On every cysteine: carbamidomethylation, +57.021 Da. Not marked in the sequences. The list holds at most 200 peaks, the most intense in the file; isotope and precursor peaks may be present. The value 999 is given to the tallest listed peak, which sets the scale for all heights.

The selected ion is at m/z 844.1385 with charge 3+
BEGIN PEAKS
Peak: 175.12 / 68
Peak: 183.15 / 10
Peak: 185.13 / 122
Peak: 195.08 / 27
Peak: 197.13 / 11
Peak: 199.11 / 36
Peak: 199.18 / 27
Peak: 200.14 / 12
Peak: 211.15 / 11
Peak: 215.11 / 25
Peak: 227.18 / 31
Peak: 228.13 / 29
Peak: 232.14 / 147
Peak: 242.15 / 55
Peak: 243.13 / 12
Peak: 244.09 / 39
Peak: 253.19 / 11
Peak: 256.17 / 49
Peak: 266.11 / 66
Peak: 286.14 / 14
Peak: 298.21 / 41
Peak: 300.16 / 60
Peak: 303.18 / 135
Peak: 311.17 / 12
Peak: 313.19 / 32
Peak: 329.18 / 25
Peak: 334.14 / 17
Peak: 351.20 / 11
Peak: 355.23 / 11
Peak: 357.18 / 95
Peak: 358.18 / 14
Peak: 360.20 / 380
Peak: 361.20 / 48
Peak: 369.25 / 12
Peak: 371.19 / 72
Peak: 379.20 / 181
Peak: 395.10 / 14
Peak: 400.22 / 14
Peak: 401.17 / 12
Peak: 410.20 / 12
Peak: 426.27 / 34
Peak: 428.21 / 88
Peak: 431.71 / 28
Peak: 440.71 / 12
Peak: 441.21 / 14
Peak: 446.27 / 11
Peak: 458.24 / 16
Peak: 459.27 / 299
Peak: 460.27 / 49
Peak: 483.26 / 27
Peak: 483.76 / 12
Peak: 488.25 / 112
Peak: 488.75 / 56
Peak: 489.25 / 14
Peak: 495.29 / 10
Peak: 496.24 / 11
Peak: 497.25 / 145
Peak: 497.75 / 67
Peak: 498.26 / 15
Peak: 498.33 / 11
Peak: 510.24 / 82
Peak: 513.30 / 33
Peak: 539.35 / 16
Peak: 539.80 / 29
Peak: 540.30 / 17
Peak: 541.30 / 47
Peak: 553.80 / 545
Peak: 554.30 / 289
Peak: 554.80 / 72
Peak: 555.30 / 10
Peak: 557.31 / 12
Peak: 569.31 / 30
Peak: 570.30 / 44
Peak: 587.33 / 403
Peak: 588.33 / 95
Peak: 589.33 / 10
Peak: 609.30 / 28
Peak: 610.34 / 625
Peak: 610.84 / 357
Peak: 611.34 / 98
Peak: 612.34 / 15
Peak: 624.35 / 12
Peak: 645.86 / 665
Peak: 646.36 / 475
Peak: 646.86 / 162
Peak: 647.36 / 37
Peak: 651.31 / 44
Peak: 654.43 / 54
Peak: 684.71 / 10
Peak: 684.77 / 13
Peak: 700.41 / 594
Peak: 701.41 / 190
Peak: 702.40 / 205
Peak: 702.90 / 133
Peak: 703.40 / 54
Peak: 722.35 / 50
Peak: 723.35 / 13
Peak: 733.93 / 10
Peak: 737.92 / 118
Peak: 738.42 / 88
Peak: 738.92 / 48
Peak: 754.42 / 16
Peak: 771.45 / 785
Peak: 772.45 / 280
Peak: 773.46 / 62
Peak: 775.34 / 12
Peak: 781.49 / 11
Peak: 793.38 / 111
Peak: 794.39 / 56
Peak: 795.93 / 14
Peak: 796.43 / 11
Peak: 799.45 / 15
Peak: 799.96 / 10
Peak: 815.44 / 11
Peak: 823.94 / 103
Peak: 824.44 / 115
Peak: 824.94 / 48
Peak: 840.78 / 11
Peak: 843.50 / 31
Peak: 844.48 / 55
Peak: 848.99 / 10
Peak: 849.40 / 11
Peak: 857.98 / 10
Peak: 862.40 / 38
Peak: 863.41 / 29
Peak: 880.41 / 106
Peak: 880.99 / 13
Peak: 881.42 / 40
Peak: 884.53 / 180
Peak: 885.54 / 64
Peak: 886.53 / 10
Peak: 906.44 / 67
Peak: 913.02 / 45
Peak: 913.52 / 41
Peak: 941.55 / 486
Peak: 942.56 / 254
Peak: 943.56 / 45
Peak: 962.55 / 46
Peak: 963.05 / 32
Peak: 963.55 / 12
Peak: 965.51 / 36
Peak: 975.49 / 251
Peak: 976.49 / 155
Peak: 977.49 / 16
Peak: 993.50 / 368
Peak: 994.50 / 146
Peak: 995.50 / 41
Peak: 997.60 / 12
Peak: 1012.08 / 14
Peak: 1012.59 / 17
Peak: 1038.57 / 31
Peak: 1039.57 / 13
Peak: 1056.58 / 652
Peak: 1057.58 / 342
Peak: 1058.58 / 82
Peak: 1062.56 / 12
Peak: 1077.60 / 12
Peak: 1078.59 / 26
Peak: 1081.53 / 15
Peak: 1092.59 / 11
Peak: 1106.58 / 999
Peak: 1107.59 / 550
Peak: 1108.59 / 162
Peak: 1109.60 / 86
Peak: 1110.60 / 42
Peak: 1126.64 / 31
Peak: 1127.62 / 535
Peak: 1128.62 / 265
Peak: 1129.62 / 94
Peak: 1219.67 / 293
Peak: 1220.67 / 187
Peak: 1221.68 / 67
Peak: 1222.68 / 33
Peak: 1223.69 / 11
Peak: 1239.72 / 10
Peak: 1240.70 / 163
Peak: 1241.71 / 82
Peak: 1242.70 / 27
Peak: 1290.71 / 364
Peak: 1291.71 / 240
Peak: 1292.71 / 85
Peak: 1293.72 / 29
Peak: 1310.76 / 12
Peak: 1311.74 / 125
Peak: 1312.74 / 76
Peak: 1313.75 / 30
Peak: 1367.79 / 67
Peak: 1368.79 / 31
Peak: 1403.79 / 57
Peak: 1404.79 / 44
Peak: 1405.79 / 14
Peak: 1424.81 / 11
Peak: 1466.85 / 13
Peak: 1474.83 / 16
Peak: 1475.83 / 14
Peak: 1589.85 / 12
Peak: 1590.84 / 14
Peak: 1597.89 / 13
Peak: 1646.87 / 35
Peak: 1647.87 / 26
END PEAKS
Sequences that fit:
  [Delta:H(2)C(2)]-TADSLHAASLLIALADGLALQVGAGR (possible)
Labelled peaks: y1 175.12; int IA 185.13; b2 199.11; int LL-CO 199.18; int QV-CO 200.14; y2-NH3 215.11; int LL 227.18; int QV 228.13; y2 232.14; int LQ 242.15; int ADG 244.09; int ALA 256.17; a3 286.14; int LIA 298.21; int LAD 300.16; y3 303.18; int ALQ 313.19; int GLAL 355.23; int LADG 357.18; int LADG M+1 358.18; y4 360.20; y4 M+1 361.20; int IALA 369.25; int ALAD 371.19; b4 401.17; int LALQ 426.27; b9-H2O++ 431.71; b9++ 440.71; b9++ M+1 441.21; y5 459.27; y5 M+1 460.27; b10-H2O++ 488.25; b10-H2O++ M+1 488.75; b10-H2O++ M+2 489.25; b5-H2O 496.24; b10++ 497.25; b10++ M+1 497.75; b10++ M+2 498.26; b11++ 553.80; b11++ M+1 554.30; b11++ M+2 554.80; b11++ M+3 555.30; y6-NH3 570.30; y6 587.33; y6 M+1 588.33; b12++ 610.34; b12++ M+1 610.84; b12++ M+2 611.34; y13-NH3++ 612.34; b13++ 645.86; b13++ M+1 646.36; b13++ M+2 646.86; b13++ M+3 647.36; b6 651.31; y7 700.41; y7 M+1 701.41; b14++ 702.40; b14++ M+1 702.90; b14++ M+2 703.40; b7 722.35; b7 M+1 723.35; b15++ 737.92; b15++ M+1 738.42; b15++ M+2 738.92; y8-NH3 754.42; y8 771.45; y8 M+1 772.45; y8 M+2 773.46; b8 793.38; b8 M+1 794.39; b17++ 823.94; b17++ M+1 824.44; b17++ M+2 824.94; b9-H2O 862.40; b9-H2O M+1 863.41; b9 880.41; b9 M+1 881.42; y9 884.53; y9 M+1 885.54; y9 M+2 886.53; y10 941.55; y10 M+1 942.56; y10 M+2 943.56; a10 965.51; b10-H2O 975.49; b10-H2O M+1 976.49; b10-H2O M+2 977.49; b10 993.50; b10 M+1 994.50; b10 M+2 995.50; y11-H2O 1038.57; y11-H2O M+1 1039.57; y11 1056.58; y11 M+1 1057.58; y11 M+2 1058.58; b22-NH3++ 1077.60; a11 1078.59; b11 1106.58; b11 M+1 1107.59; b11 M+2 1108.59; y12 1127.62; y12 M+1 1128.62; y12 M+2 1129.62; b12 1219.67; b12 M+1 1220.67; b12 M+2 1221.68; b12 M+3 1222.68; y13 1240.70; y13 M+1 1241.71; y13 M+2 1242.70; b13 1290.71; b13 M+1 1291.71; b13 M+2 1292.71; b13 M+3 1293.72; y14 1311.74; y14 M+1 1312.74; y14 M+2 1313.75; b14 1403.79; b14 M+1 1404.79; b14 M+2 1405.79; y15 1424.81; b15 1474.83; b15 M+1 1475.83; b16 1589.85; b17 1646.87; b17 M+1 1647.87

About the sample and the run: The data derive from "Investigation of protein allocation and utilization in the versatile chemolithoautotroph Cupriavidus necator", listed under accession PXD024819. Biological source: Cupriavidus necator H16. Experimental condition: strain: H16 (DSM 428); genome: GCA_000009285.2; material: whole cells; setting: chemostat steady state; medium: minimal medium, ammonium limitation (fructose carbon source); dilution rate: 0.25 per hour. The protease used was trypsin. Fragmentation by HCD; spectra measured on Q Exactive HF.